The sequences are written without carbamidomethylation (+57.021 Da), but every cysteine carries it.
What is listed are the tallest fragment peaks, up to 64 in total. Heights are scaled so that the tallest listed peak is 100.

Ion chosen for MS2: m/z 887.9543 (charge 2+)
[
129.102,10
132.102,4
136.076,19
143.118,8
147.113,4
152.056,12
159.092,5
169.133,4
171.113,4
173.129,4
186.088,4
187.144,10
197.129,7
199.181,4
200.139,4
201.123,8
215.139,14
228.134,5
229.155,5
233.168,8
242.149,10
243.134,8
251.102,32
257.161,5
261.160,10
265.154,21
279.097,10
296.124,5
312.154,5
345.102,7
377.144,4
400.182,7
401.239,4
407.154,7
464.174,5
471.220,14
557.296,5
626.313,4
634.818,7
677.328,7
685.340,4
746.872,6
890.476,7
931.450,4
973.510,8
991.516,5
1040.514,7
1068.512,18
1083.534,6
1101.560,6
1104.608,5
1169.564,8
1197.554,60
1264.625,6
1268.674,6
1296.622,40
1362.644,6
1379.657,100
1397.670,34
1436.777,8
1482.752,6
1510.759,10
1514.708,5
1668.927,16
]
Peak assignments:
mz,ion
136.076,immonium Y
173.129,internal-VT-28
186.088,internal-QG
187.144,internal-TI-28
197.129,internal-TI-18
201.123,internal-VT
215.139,internal-TI
251.102,a(2)
261.160,internal-IF
265.154,y(2)
279.097,b(2)
407.154,b(3)
464.174,b(4)
746.872,b(13)-18(2+)
931.450,b(8)
973.510,y(8)
1040.514,a(9)
1068.512,b(9)
1169.564,a(10)
1197.554,b(10)
1296.622,b(11)
1379.657,b(12)-18
1397.670,b(12)
1482.752,a(13)
1510.759,b(13)
First choice: DYQGPLKEHEVTIFV
Conf.: high
Elemental formula: C82H123N19O25
Calculated mass: 1773.8938 Da
Cleavages seen: 10 of 14
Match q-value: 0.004
Observed mass: 1773.894 Da
Specificity: one end was not made by the enzyme
Order not shown by the fragments: D1-Y2, P5-K7, F14-V15

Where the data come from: The sample is from Mus musculus. Experimental condition: strain: NOD; material: pancreatic islets. Protease used: trypsin. The peptides were measured on timsTOF. Processing: isotope clusters collapsed and converted to charge 1; other peaks left as measured.